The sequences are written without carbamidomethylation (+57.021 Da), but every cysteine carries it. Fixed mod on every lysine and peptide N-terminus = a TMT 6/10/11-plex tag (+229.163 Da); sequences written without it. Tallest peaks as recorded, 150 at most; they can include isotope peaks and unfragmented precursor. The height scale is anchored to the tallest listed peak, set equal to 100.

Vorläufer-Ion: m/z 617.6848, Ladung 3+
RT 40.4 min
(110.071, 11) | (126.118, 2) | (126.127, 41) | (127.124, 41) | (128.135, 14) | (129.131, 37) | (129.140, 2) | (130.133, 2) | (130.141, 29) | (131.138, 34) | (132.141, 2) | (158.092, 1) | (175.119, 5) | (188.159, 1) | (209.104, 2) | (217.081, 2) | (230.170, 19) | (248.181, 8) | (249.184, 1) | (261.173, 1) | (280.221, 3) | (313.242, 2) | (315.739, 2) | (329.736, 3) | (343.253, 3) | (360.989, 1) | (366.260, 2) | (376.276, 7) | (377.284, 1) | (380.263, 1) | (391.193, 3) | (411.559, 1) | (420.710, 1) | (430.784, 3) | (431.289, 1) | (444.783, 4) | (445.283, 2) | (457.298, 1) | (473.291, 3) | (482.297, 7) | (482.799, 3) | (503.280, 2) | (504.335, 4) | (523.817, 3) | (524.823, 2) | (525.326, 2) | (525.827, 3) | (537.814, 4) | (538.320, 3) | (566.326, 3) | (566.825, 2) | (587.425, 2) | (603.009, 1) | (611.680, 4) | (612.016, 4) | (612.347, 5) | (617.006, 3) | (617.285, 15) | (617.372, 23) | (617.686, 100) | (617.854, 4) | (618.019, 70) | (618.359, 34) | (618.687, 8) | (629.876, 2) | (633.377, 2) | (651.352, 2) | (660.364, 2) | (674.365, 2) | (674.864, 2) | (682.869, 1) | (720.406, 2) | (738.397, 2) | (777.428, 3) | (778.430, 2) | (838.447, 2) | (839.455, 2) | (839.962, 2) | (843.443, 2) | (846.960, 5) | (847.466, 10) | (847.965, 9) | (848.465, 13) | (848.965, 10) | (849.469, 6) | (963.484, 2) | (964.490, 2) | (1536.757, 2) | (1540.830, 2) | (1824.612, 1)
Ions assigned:
m/z 376.276: y1
m/z 504.335: y2
m/z 633.377: y3
m/z 720.406: y4
m/z 777.428: y5
m/z 963.484: y7
m/z 587.425: b1
m/z 329.736: b2++
m/z 380.263: b3++
m/z 444.783: b4++
m/z 473.291: b5++
m/z 537.814: b6++
m/z 566.326: b7++
m/z 674.365: b9++
m/z 738.397: b10++
m/z 611.680: precursor-H2O+++
m/z 617.686: precursor+++
m/z 230.170: cleaved tag
m/z 126.118: reporter
m/z 126.127: reporter
m/z 127.124: reporter
m/z 128.135: reporter
m/z 129.131: reporter
m/z 129.140: reporter
m/z 130.133: reporter
m/z 130.141: reporter
m/z 131.138: reporter
m/z 132.141: reporter iso1
m/z 445.283: b4++ iso1
m/z 538.320: b6++ iso1
m/z 566.825: b7++ iso1
m/z 612.016: precursor-H2O+++ iso1
m/z 612.347: precursor-H2O+++ iso2
m/z 618.019: precursor+++ iso1
m/z 618.359: precursor+++ iso2
m/z 674.864: b9++ iso1
m/z 778.430: y5 iso1
m/z 964.490: y7 iso1
Hits:
  KATEGQ[Deamidated]GSEQK (almost certain, 99%)
PTMs: deamidation on Q6
Formula: C70[13C]12H138N17[15N]3O27
Mass error: -1.5 ppm
Protein: Antithrombin-III (SERPINC1, P41361)
Location: 62-72

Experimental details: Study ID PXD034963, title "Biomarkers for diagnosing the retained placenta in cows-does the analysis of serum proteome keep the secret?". In terms of species, the sample is from Bos taurus. Sample conditions: material: serum; time: 12-24 h after calving; mixed groups: retained placenta and physiologic puerperium samples plus pooled internal standard. The proteins were cleaved with trypsin. The instrument in this experiment was Q Exactive.